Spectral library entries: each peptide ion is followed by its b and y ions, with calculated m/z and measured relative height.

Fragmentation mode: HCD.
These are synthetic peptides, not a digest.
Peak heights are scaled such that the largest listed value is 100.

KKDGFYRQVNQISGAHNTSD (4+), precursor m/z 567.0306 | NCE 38
129.102 87 b2++
134.045 38 y1
221.077 14 y2
257.197 25 b2
341.851 6 b8+++
372.224 19 b3
374.873 5 b9+++
412.888 19 b10+++
448.243 6 b7++
455.574 6 b11+++
512.272 25 b8++
561.806 37 b9++
573.226 18 y5
618.828 100 b10++
682.857 72 b11++
701.285 20 y7
739.399 6 b12++
788.317 65 y8
846.944 6 b15++
901.401 6 y9

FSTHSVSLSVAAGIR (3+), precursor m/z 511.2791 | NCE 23
175.119 3 y1
235.108 7 b2
244.153 5 y5++
288.203 1 y2
293.687 7 y6++
337.203 4 y7++
345.224 30 y3
416.262 50 y4
430.219 1 b8++
473.735 10 b9++
487.299 100 y5
523.269 5 b10++
558.788 10 b11++
586.367 29 y6
659.315 4 b6
673.399 23 y7
746.347 10 b7
786.483 14 y8
859.431 9 b8
946.463 21 b9

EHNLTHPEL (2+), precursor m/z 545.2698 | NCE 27
132.102 2 y1
261.145 5 y2
267.109 45 b2
358.197 100 y3
366.675 5 b6++
381.152 10 b3
415.201 6 b7++
479.723 27 b8++
480.749 29 y8++
494.236 7 b4
495.256 8 y4
595.283 8 b5
596.304 17 y5
709.388 16 y6
732.342 22 b6
823.431 59 y7
960.490 2 y8

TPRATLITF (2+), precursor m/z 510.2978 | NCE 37
166.086 84 y1
264.150 1 b5++
267.134 59 y2
355.209 3 b3
377.235 2 b7++
426.246 2 b4
427.758 2 b8++
527.294 16 b5
640.378 100 b6
753.462 59 b7
854.509 12 b8